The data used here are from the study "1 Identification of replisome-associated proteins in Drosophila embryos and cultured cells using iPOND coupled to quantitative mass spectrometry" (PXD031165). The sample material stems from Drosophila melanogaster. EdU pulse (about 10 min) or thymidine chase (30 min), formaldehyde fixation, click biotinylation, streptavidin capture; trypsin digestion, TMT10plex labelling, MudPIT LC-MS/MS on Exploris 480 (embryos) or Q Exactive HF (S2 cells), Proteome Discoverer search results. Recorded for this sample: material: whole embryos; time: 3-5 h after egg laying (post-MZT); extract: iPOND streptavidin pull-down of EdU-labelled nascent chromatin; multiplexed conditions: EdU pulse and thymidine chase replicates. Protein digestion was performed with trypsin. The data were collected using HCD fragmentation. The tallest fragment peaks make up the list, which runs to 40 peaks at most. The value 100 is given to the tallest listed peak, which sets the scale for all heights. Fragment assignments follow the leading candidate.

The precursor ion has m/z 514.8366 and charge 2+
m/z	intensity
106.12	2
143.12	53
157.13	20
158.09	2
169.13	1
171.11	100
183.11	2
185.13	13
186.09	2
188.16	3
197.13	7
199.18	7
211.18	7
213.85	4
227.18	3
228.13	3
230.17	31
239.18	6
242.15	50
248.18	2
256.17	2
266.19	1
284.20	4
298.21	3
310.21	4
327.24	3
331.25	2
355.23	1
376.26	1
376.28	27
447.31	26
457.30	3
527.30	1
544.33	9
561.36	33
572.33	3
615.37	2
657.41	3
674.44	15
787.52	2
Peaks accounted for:
m/z 143.12: a2
m/z 157.13: int. AL-CO
m/z 158.09: int. NA-CO
m/z 171.11: b2
m/z 185.13: int. AL
m/z 186.09: int. NA
m/z 199.18: int. LL-CO
m/z 227.18: int. LL
m/z 228.13: int. LN
m/z 230.17: intact tag
m/z 242.15: b3
m/z 284.20: int. VAL
m/z 298.21: int. ALL
m/z 327.24: a4
m/z 355.23: b4
m/z 376.28: y1
m/z 447.31: y2
m/z 544.33: y3-NH3
m/z 561.36: y3
m/z 657.41: y4-NH3
m/z 674.44: y4
m/z 787.52: y5
Likeliest peptide: AVALLNAK[+229.1629]
ID confidence: 99%
Modified residues: a TMT 6/10/11-plex tag on K8
Molecular formula: C44[13C]4H86N11[15N]O12
Share of listed intensity explained: 89%
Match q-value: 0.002
Species: Drosophila melanogaster